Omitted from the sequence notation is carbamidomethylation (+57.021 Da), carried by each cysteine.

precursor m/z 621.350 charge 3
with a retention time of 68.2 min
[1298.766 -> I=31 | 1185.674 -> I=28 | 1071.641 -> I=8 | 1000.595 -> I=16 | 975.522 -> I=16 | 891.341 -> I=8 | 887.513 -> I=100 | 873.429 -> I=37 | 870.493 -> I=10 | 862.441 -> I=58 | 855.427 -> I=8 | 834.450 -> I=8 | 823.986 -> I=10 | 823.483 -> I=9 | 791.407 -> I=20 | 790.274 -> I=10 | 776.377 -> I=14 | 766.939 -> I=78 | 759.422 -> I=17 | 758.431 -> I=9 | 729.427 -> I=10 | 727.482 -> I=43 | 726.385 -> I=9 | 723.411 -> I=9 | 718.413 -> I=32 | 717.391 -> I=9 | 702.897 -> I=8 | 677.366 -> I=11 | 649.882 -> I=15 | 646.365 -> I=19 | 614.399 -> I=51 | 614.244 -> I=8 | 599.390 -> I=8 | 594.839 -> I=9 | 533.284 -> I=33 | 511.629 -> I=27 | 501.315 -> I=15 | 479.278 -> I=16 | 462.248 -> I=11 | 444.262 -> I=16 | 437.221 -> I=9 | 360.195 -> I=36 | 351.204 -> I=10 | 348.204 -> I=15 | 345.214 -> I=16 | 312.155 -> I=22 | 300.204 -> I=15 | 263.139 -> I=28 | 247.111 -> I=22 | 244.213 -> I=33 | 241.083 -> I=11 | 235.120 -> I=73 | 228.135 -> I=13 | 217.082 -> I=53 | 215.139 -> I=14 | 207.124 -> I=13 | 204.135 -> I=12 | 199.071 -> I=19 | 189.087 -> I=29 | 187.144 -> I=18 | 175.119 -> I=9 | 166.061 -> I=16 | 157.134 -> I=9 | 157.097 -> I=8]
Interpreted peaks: 187.144: int TL-CO; 189.087: a(2)+; 199.071: b(2)-H2O+; 207.124: int PH-CO; 215.139: int TL; 217.082: b(2)+; 228.135: int LN; 235.120: int PH; 312.155: b(3)-H2O+; 345.214: y(3)+; 348.204: int LPH; 444.262: y(7)++; 462.248: int PHLN; 501.315: y(4)+; 511.629: y(13)+++; 533.284: int PHLNA; 614.399: y(5)+; 646.365: int PHLNAI; 649.882: y(11)++; 677.366: b(6)+; 718.413: y(12)++; 727.482: y(6)+; 758.431: y(13)-NH3++; 759.422: b(13)++; 766.939: y(13)++; 791.407: b(7)+; 823.483: y(14)++; 823.986: y(14)++ iso1; 834.450: a(8)+; 862.441: b(8)+; 870.493: y(7)-NH3+; 887.513: y(7)+; 975.522: b(9)+; 1000.595: y(8)+; 1071.641: y(9)+; 1185.674: y(10)+; 1298.766: y(11)+
Best hit: DTLPHLNAICLLRPTK - 0.99
Chemical formula: C82H140N24O23S | Intensity explained: 72% | Bonds covered: 12 of 15 | Neutral mass: 1861.028 Da | Order not shown by the fragments: D1-T2, P14-K16

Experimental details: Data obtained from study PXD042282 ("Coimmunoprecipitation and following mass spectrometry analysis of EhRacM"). The biological source of the sample is Entamoeba histolytica HM-1:IMSS. Recorded for this sample: strain: HM-1:IMSS; material: trophozoites; genotype: HA-EhRacM overexpression; treatment: DSP crosslinking; medium: BIS medium; extract: anti-HA co-immunoprecipitation eluate. Protease used: trypsin. MS instrument: Orbitrap Fusion Lumos.